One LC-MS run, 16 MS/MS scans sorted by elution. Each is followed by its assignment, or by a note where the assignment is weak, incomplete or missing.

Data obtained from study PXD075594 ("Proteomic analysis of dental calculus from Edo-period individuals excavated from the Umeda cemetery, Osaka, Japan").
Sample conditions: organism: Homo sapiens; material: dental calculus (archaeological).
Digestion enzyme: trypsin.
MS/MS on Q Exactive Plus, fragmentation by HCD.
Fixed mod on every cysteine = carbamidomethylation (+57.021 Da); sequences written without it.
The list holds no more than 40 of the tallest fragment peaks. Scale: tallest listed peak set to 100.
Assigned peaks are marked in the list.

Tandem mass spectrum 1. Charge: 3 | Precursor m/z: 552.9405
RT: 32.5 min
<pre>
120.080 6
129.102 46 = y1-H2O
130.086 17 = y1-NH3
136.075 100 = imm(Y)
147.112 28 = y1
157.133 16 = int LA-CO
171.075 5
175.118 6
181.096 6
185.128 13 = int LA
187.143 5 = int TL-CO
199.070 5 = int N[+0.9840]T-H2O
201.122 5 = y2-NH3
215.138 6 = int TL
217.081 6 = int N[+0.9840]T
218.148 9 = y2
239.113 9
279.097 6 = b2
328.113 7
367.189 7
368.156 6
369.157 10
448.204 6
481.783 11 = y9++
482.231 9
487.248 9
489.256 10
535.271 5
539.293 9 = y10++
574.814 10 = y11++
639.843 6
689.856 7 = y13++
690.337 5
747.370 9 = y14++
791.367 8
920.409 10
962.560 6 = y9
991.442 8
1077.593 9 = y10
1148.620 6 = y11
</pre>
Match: YN[+0.9840]TEADTTARTTLAK, probability 80%; alternatively another sequence or form, probability 20%
Neutral mass: 1655.800 Da

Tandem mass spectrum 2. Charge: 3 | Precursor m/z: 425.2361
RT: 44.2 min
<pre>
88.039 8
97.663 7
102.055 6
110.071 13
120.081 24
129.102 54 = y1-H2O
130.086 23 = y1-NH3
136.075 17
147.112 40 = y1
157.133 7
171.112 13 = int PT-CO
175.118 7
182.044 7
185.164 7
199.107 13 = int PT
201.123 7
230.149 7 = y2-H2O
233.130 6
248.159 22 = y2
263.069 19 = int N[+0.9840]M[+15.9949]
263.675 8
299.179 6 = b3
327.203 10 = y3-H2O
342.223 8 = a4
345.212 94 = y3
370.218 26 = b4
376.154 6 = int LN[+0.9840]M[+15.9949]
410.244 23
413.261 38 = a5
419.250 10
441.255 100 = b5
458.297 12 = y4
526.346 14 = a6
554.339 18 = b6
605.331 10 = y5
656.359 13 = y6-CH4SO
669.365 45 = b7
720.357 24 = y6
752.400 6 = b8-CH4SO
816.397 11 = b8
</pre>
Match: ARAAALN[+0.9840]M[+15.9949]IPTK, probability 99%
Modified residues: deamidation on N7 and oxidation on M8
Neutral mass: 1272.686 Da
Residues the ladder does not order: A1-A3

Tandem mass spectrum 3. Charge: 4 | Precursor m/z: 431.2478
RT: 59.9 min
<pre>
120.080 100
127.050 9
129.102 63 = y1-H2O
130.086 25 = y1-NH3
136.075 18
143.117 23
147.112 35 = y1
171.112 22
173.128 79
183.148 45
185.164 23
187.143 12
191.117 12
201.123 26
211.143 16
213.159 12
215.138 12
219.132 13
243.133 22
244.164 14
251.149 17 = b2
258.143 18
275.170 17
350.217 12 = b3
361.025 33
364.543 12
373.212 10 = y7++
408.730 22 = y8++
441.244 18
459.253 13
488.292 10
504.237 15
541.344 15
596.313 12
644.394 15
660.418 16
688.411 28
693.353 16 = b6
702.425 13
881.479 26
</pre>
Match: IHVVDELVAGQKPSTK selected as M+1, probability 90%
Modified residues: none
Neutral mass: 1720.962 Da (M+1 peak)
Residues the ladder does not order: I1-H2, V4-E6, L7-V8, G10-T15

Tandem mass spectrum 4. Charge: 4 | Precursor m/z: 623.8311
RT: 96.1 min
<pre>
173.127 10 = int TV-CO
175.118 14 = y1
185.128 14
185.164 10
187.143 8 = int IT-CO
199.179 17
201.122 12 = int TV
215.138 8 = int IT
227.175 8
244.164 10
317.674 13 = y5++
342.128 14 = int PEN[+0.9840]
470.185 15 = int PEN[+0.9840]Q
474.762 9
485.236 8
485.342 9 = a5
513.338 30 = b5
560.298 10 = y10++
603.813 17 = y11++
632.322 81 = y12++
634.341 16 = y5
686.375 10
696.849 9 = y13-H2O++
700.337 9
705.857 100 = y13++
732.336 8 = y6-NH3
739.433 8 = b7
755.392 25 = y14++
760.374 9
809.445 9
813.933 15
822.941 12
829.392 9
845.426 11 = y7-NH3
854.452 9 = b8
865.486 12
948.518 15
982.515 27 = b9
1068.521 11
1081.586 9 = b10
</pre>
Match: KITGLPEN[+0.9840]QVFGSGTVLDTARMR selected as M+1, probability 85%; alternatively another sequence or form, probability 15%
Modified residues: deamidation on N8
Neutral mass: 2491.295 Da (M+1 peak)
Residues the ladder does not order: K1-L5, P6-E7, G14-D18, T19-M22

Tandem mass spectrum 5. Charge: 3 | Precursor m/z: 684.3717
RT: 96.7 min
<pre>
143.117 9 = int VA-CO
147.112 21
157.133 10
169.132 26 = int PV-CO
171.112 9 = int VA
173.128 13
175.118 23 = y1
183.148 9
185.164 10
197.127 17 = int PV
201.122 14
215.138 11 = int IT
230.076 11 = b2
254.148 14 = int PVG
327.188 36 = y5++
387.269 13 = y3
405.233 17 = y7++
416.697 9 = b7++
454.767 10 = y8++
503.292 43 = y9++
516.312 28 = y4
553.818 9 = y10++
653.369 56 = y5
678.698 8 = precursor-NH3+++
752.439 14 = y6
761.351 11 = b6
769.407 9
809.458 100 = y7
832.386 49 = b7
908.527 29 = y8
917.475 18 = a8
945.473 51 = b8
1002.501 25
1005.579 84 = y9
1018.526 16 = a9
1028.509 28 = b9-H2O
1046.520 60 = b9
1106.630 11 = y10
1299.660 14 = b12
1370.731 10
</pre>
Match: N[+0.9840]NEFRVAITPVGVHELVR, probability 65%; alternatively NN[+0.9840]EFRVAITPVGVHELVR, probability 30%
The doubt is over which residue is modified.
Neutral mass: 2050.093 Da

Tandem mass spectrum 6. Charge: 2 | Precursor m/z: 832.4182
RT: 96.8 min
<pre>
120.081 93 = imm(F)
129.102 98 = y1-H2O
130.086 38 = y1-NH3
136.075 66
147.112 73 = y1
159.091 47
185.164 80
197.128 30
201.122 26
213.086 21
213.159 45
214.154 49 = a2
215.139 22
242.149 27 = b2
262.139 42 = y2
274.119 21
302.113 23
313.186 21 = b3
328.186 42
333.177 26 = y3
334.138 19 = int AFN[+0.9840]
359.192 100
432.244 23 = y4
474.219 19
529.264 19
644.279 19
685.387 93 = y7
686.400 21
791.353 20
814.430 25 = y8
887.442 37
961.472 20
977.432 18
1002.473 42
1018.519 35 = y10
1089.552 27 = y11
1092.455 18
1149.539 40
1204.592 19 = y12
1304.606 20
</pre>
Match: QIAFN[+0.9840]AGFEPGVVADK, probability 99%
Modified residues: deamidation on N5
Neutral mass: 1662.822 Da
Residues the ladder does not order: Q1-I2, G7-F8, P10-V12

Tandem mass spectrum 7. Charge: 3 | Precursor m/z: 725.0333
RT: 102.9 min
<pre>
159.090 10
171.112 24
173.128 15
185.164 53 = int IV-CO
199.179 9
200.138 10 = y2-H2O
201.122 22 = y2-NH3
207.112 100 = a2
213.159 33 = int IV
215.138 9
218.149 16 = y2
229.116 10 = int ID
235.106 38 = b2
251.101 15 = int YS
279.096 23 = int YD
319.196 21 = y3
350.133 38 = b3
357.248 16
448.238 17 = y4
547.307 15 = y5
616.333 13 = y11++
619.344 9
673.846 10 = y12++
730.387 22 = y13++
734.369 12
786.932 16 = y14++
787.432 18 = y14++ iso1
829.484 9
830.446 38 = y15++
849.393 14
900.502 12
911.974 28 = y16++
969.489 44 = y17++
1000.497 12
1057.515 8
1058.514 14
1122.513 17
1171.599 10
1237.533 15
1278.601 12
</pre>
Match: AYDYSLIDRSAQEIVETAK selected as M+1, probability 99%
Modified residues: none
Neutral mass: 2172.078 Da (M+1 peak)
Residues the ladder does not order: A1-Y2, R9-I14, A18-K19

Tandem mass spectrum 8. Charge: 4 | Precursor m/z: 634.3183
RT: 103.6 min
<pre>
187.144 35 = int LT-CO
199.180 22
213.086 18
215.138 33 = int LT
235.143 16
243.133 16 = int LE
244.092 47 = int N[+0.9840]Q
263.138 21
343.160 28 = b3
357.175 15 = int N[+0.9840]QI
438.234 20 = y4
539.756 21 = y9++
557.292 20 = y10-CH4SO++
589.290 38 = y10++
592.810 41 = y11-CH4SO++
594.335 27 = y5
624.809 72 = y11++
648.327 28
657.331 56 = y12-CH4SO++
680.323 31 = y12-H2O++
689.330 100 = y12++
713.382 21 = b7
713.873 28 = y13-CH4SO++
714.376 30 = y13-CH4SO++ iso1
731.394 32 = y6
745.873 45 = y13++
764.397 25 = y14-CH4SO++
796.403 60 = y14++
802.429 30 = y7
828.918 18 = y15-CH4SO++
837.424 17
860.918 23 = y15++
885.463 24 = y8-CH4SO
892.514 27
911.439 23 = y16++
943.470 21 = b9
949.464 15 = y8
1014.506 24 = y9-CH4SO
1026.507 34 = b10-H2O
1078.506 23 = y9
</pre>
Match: VN[+0.9840]QIGSLTETLEAVEM[+15.9949]AHRAGYK, probability 80%; alternatively VNQ[+0.9840]IGSLTETLEAVEM[+15.9949]AHRAGYK, probability 15%
The doubt is over which residue is modified.
Neutral mass: 2533.244 Da

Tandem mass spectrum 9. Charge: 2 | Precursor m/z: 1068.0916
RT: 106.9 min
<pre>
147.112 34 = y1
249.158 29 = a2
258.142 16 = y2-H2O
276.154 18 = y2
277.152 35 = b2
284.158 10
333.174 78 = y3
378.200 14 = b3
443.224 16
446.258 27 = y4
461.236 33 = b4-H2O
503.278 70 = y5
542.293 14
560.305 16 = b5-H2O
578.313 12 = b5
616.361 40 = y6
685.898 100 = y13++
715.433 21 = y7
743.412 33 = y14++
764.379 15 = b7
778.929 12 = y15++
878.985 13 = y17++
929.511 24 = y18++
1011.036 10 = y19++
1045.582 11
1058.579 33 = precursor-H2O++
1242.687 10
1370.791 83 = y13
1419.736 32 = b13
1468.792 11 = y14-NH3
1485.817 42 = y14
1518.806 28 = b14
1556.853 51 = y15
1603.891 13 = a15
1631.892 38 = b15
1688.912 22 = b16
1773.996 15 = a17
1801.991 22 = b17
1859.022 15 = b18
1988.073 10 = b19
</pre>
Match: LYTTVADGLRTVEVLGLGEK selected as M+1, probability 99%
Modified residues: none
Neutral mass: 2134.169 Da (M+1 peak)
Residues the ladder does not order: T4-V5, G8-E13

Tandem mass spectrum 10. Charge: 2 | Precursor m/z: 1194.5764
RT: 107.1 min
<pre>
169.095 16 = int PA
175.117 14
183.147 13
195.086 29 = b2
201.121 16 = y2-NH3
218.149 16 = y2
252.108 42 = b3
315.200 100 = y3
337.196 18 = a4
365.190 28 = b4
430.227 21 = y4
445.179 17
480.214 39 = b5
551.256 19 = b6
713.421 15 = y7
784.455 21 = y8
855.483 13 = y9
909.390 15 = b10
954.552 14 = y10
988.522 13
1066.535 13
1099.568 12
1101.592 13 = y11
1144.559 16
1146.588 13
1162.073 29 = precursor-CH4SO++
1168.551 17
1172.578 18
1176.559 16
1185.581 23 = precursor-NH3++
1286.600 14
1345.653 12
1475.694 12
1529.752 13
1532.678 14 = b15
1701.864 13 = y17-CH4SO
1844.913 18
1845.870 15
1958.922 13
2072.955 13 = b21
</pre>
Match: GHGLDAATGEYVDM[+15.9949]VAAGIIDPAK selected as M+1, probability 99%
Modified residues: oxidation on M14
Neutral mass: 2387.138 Da (M+1 peak)
Residues the ladder does not order: G1-H2, A7-E10, Y11-D13, G18-I20, A23-K24

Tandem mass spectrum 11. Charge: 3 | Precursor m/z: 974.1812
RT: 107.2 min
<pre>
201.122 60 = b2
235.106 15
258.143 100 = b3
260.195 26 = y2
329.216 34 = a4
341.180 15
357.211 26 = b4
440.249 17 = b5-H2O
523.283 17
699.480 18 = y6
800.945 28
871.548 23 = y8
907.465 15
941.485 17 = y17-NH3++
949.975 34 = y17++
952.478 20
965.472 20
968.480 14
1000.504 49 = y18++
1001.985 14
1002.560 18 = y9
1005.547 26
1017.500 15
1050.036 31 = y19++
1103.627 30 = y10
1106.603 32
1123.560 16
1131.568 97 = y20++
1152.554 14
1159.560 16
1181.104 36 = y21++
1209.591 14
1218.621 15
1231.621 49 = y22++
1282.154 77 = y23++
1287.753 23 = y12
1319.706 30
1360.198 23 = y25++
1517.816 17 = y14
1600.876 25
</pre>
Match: SLGVTTVYVTHDQ[+0.9840]TEALTMGDRIAVLK selected as M+1, probability 90%
Modified residues: deamidation on Q13
Neutral mass: 2919.522 Da (M+1 peak)
Residues the ladder does not order: S1-L2, H11-Q13, T14-E15, A16-L17, G20-D21, R22-V25, L26-K27

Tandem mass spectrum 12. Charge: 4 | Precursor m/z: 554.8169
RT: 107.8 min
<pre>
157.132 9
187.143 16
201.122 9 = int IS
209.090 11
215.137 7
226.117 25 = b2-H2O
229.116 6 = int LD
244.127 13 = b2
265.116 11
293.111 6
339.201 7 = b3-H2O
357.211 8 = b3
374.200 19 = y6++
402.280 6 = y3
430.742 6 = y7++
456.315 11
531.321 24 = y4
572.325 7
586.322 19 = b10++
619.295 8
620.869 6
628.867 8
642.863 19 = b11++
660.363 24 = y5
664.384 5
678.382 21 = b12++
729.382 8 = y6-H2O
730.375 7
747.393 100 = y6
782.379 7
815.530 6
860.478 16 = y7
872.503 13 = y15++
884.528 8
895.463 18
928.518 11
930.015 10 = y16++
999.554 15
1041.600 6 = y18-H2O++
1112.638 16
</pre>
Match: DKLDSFVRPLLAISEERVK selected as M+1, probability 99%
Modified residues: none
Neutral mass: 2215.238 Da (M+1 peak)
Residues the ladder does not order: D1-K2, S5-L10, R17-K19

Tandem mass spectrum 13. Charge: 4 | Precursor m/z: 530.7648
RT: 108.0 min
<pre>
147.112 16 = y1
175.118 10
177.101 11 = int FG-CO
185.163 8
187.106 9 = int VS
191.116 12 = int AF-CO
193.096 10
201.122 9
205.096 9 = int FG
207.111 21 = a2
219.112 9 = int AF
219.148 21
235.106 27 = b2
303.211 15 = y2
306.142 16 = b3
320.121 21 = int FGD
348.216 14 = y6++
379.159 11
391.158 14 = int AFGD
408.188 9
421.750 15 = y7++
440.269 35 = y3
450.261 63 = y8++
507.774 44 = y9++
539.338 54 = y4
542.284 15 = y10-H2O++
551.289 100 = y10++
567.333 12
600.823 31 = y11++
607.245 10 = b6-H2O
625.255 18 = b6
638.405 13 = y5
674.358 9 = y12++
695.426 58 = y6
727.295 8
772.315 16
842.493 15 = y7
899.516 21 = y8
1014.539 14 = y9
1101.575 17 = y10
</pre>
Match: YAAFGDFFVSN[+0.9840]GFGVVHRK selected as M+1, probability 90%
Modified residues: deamidation on N11
Neutral mass: 2119.030 Da (M+1 peak)
Residues the ladder does not order: Y1-A2, F4-D6

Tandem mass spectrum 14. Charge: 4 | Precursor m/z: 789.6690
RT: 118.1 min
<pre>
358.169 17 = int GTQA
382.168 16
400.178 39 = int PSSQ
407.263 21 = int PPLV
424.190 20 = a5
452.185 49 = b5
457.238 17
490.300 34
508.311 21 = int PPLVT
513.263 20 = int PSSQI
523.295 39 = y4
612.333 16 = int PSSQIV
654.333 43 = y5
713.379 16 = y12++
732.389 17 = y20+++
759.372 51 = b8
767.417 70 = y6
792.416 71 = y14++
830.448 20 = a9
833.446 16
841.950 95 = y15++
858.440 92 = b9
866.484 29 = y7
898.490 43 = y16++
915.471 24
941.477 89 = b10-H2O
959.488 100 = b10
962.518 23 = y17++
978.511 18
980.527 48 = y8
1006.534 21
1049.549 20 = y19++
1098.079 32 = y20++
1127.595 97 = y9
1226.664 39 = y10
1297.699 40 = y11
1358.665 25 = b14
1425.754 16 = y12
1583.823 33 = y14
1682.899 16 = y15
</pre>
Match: ADAGHPPLVTPSSQIVGTQAVFNVLMGRYK selected as M+2, probability 99%
Modified residues: none
Neutral mass: 3154.647 Da (M+2 peak)
Residues the ladder does not order: A1-H5, P6-L8, G17-T18, G27-K30

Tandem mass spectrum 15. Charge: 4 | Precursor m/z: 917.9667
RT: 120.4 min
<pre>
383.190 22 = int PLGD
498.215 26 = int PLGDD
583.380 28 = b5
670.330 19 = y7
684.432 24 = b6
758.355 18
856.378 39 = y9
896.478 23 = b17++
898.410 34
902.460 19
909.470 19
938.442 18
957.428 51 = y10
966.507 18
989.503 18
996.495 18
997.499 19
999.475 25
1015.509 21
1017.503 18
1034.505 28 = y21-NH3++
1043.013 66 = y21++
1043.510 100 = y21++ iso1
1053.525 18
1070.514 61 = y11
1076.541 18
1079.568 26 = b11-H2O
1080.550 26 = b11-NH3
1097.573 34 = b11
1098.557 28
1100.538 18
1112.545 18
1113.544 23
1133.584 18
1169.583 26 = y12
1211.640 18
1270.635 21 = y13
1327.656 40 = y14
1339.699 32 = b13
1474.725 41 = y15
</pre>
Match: KVELITPDGGSIELEPLGDDIFGTVLTGENTGGGHK selected as M+3, probability 90%
Modified residues: none
Neutral mass: 3667.838 Da (M+3 peak)
Residues the ladder does not order: K1-I5, P7-S11, I12-E13, L14-E15, P16-L17, G18-I21, G28-E29, N30-K36

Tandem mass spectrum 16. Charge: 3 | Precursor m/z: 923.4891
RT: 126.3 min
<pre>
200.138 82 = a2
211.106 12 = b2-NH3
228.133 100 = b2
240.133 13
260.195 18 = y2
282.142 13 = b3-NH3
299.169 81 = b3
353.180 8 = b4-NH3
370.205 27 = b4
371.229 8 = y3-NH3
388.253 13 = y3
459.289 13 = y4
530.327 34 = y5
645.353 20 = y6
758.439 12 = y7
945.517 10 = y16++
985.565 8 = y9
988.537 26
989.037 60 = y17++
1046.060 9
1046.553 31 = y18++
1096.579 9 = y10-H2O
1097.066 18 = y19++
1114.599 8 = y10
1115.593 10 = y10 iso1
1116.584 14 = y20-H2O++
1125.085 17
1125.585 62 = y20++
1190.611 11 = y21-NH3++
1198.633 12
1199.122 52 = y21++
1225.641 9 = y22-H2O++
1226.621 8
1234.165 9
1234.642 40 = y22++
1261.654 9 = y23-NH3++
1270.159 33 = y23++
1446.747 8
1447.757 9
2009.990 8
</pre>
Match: NLAAFGTDSYIRTQ[+0.9840]LENLIDAAQLK selected as M+2, probability 85%; alternatively another sequence or form, probability 15%
Modified residues: deamidation on Q14
Neutral mass: 2767.445 Da (M+2 peak)
Residues the ladder does not order: N1-L2, Y10-L15, N17-L18, L24-K25